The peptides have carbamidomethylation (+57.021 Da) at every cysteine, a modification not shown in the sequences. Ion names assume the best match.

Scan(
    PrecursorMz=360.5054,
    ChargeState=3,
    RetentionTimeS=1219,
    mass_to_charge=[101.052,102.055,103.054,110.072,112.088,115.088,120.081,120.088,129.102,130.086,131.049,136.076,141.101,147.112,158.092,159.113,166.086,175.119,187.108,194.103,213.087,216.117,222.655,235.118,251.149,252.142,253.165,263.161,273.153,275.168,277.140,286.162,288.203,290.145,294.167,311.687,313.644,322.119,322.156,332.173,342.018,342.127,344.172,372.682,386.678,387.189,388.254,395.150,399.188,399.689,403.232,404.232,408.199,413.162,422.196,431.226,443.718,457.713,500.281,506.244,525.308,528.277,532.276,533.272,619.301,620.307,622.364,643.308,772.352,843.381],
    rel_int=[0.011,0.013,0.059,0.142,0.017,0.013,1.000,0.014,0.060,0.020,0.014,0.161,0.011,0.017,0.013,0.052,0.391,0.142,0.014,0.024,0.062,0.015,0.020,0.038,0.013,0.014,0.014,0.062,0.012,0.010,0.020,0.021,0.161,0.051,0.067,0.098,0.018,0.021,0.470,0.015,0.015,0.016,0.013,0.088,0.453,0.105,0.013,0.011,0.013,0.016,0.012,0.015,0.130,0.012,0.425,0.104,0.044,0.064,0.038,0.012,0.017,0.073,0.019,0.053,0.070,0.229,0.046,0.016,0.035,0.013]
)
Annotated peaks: 120.081 = F immonium | 322.156 = b5 2+ | 386.678 = b6 2+ | 422.196 = b7 2+ | 166.086 = y1 | 110.072 = H immonium | 431.226 = b3 | 528.277 = b4 | 294.167 = b2 | 457.713 = b8 2+ | 213.087 = int PD | 235.118 = int HP | 500.281 = a4 | 772.352 = b6 | 277.140 = b2-NH3 | 313.644 = b5-NH3 2+ | 112.088 = R-NH3 immonium | 342.127 = int PDE | 643.308 = b5 | 216.117 = b3 2+ | 102.055 = E immonium | 843.381 = b7 | 403.232 = a3 | 506.244 = int RHPD
Candidates: {"HRHPDEAAF": "99%"}
Elemental formula: C47H66N16O14
Theoretical neutral mass: 1078.4944 Da
Error: -0.1 ppm
Intensity explained: 63%
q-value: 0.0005
Source protein: Fibrinogen alpha chain (FGA, P02671)
Protein's organism: Homo sapiens
Precursor neutral mass: 1078.494 Da
Cleavage: one end was not made by the enzyme
Residues the ladder does not order: H1-R2

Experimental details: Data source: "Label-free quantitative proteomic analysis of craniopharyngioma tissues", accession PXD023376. This sample is of Homo sapiens origin. Label-free proteomic comparison of the two craniopharyngioma subtypes, adamantinomatous (ACP) and papillary (PCP), using frozen tumor tissue. Six ACP and six PCP tumors were each analysed by single-run LC-MS/MS to find subtype-associated protein changes. Sample details: material: tumor tissue; clinical group: papillary craniopharyngioma. Proteins were cut into peptides with trypsin. For these measurements the instrument was Q Exactive Plus and fragmentation was done by HCD.